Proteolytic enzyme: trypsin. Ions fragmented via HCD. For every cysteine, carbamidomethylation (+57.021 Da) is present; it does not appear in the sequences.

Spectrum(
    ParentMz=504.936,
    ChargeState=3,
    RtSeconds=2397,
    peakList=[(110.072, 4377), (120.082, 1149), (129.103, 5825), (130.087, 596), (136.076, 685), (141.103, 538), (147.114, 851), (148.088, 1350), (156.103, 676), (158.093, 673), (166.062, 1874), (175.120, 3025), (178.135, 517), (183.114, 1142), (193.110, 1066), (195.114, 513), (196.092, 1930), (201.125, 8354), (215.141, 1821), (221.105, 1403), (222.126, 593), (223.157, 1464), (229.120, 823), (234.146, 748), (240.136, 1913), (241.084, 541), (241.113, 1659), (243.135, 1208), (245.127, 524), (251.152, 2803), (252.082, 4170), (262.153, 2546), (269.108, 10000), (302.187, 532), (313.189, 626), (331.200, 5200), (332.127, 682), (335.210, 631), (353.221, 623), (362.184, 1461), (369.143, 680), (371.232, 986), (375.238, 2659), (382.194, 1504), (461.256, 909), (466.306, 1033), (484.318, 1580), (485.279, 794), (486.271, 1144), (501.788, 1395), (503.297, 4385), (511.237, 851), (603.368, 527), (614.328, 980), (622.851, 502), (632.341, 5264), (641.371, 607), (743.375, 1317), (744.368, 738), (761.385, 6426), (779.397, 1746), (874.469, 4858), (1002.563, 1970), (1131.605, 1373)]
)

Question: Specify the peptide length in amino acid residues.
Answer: Peptide length = 12 residues.

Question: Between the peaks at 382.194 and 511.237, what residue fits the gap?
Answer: Between the peaks lies a gap of 129.043, matching glutamate (E), for which the residue mass is 129.043.

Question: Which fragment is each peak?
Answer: y1 +R = 175.120; y2 +S = 262.153; y3 +L = 375.238; y4 +Q = 503.297; y5 +E = 632.341; y6 +E = 761.385; y7 +L = 874.469; y8 +K = 1002.563; y8 2+ = 501.788; y9 +E = 1131.605; y10 2+ +L = 622.851; y11 3+ +H = 461.256; b2 +MH = 269.108; b3 +L = 382.194; b4 +E = 511.237; y1-NH3 = 158.093; y2-NH3 = 245.127; y4-NH3 = 486.271; y5-H2O = 614.328; y6-H2O = 743.375; a2 = 241.113; internal LS-H2O = 183.114; internal LS = 201.125; internal LE-CO = 215.141; internal HL-CO = 223.157; internal LE = 243.135; internal HL = 251.152; internal LEK-H2O = 353.221; internal LEK = 371.232; internal LEKL = 484.318; immonium H = 110.072

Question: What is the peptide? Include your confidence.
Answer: MHLEKLEEQLSR (confidence 99%)